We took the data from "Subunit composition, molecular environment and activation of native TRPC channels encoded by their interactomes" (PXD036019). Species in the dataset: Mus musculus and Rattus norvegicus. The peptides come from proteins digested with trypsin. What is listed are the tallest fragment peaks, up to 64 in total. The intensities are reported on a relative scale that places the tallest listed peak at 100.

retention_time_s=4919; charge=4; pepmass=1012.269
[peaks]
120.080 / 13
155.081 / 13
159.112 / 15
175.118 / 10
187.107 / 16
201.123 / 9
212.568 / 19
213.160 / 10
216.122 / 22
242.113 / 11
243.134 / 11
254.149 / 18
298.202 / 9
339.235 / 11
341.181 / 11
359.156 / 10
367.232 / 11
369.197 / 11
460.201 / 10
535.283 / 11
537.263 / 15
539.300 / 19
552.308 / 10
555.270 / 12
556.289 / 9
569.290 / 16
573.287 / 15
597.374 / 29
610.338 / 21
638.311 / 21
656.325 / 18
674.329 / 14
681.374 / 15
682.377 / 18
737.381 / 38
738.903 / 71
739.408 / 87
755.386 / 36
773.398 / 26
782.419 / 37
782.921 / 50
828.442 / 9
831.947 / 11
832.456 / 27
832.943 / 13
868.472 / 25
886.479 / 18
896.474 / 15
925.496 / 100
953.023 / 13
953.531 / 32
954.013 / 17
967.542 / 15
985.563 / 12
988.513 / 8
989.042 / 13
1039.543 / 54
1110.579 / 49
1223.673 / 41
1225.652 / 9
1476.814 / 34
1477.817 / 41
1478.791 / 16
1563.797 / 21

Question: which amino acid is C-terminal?
It is arginine (R).

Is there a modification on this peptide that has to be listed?
Yes, the peptide is modified: carbamidomethylation on C11.

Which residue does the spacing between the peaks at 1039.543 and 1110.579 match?
Gap: 71.036 | Match: alanine (A) | Residue mass: 71.037

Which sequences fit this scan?
SVGDTLTVLVC[Carbamidomethyl]DGFDTSTTTALEVSPGVIANPFAAGLGHR
ID confidence: probable, 90%

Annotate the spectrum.
Imm-F	120.08
PG internal	155.08
a2+	159.11
y1+	175.12
b2+	187.11
TV internal	201.12
VL internal	213.16
SPG internal	242.11
LE internal	243.13
PGV internal	254.15
VSPG internal	341.18
b4+	359.16
PGVI internal	367.23
y3+	369.20
b5+	460.20
y5+	539.30
PGVIAN internal	552.31
b6-H2O+	555.27
b6+	573.29
y6+	610.34
b7-H2O+	656.33
b7+	674.33
y7+	681.37
y15++	738.90
y15++ 13C	739.41
b8-H2O+	755.39
b8+	773.40
y16++	782.42
y16++ 13C	782.92
y8+	828.44
y17++	831.95
b9-H2O+	868.47
b9+	886.48
y18++	896.47
y9+	925.50
y19++	953.02
b10-H2O+	967.54
b10+	985.56
y20++	988.51
y10+	1039.54
y11+	1110.58
y12+	1223.67
y25-NH3++	1225.65
y15+	1476.81
y15+ 13C	1477.82
y16+	1563.80